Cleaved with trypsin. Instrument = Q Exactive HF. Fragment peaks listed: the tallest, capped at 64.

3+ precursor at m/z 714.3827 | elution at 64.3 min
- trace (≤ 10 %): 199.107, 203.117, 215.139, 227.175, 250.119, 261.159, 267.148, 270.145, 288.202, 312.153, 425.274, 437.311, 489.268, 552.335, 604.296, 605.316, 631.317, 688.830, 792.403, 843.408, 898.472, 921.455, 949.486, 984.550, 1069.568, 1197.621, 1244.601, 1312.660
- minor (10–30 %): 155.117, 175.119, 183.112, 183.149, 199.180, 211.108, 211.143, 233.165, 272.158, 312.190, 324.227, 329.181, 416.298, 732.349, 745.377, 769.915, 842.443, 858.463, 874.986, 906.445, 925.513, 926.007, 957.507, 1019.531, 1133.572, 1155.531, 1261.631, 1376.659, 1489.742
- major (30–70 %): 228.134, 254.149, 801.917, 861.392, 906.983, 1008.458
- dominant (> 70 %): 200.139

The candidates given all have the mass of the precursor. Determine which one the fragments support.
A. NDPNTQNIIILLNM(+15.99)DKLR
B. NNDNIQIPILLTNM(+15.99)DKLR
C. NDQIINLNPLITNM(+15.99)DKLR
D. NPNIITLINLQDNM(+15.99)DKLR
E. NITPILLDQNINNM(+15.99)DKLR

Answer: E

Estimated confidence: 99%
Labelled peaks: 175.119 -> y(1); 183.149 -> PI-CO internal; 199.107 -> TP internal; 199.180 -> IL-CO internal; 200.139 -> a(2); 211.108 -> b(2)-NH3; 211.143 -> PI internal; 215.139 -> IT internal; 227.175 -> IL internal; 228.134 -> b(2); 288.202 -> y(2); 312.153 -> b(3)-NH3; 312.190 -> ITP internal; 324.227 -> PIL internal; 329.181 -> b(3); 416.298 -> y(3); 425.274 -> ITPI internal; 437.311 -> PILL internal; 552.335 -> PILLD internal; 631.317 -> y(10)++; 688.830 -> y(11)++; 745.377 -> y(12)++; 769.915 -> y(13)-CH4SO++; 792.403 -> y(6); 801.917 -> y(13)++; 842.443 -> y(7)-CH4SO; 858.463 -> y(14)++; 874.986 -> y(15)-CH4SO++; 898.472 -> y(15)-NH3++; 906.445 -> y(7); 906.983 -> y(15)++; 925.513 -> y(16)-CH4SO++; 926.007 -> y(16)-CH4SO++ 13C; 957.507 -> y(16)++; 1019.531 -> y(8); 1069.568 -> y(9)-CH4SO; 1133.572 -> y(9); 1244.601 -> y(10)-NH3; 1261.631 -> y(10); 1312.660 -> y(11)-CH4SO; 1376.659 -> y(11); 1489.742 -> y(12)
Probable co-eluting peptide: GTLFFEQDGDAVK, charge 2, m/z 713.85; its peaks: 272.158 -> b(3); 489.268 -> y(5); 604.296 -> y(6); 732.349 -> y(7); 861.392 -> y(8); 1008.458 -> y(9); 1155.531 -> y(10)